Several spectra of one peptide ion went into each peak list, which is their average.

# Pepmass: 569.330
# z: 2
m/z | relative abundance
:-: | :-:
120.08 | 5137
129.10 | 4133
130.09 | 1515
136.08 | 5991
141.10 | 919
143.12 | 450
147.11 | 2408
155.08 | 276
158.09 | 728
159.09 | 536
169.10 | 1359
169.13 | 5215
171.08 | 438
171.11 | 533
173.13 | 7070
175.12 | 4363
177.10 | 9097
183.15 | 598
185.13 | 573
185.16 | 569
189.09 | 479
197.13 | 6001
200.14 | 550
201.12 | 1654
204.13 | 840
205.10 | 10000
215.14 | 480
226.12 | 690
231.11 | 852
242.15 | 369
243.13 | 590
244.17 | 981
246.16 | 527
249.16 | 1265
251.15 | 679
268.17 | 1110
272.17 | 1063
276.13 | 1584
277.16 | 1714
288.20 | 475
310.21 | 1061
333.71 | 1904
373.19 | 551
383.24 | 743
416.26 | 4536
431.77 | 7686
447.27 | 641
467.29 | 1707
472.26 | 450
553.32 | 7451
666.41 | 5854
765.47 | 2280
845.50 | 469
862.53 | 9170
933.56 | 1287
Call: GFAPVIHGIAR (99%)
Formula: C53H84N16O12; Monoisotopic mass: 1136.6455 Da; Bonds covered: 8 of 10
Peak identities:
120.08: immonium F
141.10: int. AP-CO
143.12: int. GI-CO
158.09: y1-NH3
169.10: int. AP
169.13: int. PV-CO
171.11: int. GI
175.12: y1
177.10: a2
185.13: int. IA
197.13: int. PV
205.10: b2
242.15: int. GIA
246.16: y2
251.15: int. IH
268.17: int. APV
276.13: b3
277.16: y5^2
310.21: int. PVI
333.71: y6^2
373.19: b4
383.24: y7^2
416.26: y4
431.77: y8^2
447.27: int. PVIH
467.29: y9^2
472.26: b5
553.32: y5
666.41: y6
765.47: y7
845.50: y8-NH3
862.53: y8
933.56: y9

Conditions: Species sampled: Escherichia coli. Fragmentation | HCD.